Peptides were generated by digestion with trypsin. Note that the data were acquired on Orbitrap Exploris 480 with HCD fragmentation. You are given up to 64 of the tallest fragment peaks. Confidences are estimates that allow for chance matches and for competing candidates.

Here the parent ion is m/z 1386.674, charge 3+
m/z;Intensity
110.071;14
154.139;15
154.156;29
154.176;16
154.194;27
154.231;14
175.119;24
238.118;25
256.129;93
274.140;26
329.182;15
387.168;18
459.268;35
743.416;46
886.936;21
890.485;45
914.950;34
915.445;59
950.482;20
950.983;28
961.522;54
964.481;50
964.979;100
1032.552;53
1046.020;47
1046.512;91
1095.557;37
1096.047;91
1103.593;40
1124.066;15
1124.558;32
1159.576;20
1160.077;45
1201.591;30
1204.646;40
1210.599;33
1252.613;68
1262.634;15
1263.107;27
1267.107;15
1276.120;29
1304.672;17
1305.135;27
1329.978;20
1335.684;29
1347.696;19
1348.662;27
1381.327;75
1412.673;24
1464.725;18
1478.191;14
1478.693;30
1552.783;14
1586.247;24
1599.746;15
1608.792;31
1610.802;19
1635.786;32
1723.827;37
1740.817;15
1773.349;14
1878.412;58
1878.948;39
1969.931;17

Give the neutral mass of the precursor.
The m/z less the proton mass (1.00728), all multiplied by 3, is 4157.000 Da.

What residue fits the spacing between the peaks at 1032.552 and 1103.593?
Peak-to-peak difference 71.041; matches alanine (A), residue mass 71.037.

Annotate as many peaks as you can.
mz,ion
175.119,y1 +R
459.268,y4 +GQV
743.416,y7 +GNI
890.485,y8 +F
961.522,y9 +A
1032.552,y10 +A
1103.593,y11 +A
1204.646,y12 +T
1335.684,y13 +M
1464.725,y14 +E
1608.792,y16 +GS
274.140,b3 +ATT
914.950,b16++
964.481,b17++ +V
1046.020,b18++ +Y
1095.557,b19++ +V
1124.066,b20++ +G
1159.576,b21++ +A
256.129,b3-H2O
387.168,b4-H2O
1201.591,b22-NH3++
1267.107,b23-NH3++
329.182,internal-VGAT
110.071,immonium H
915.445,b16++ 13C
964.979,b17++ 13C
1046.512,b18++ 13C
1160.077,b21++ 13C

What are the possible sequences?
#1 ATTMPLVFQSRDWTHGVYVGATMGSEMTAAAFGNIGQVR, 0.99

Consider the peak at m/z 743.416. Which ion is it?
m/z: 743.416 | Ion: y7 | Description: the last 7 residues (GNIGQVR), charge 1+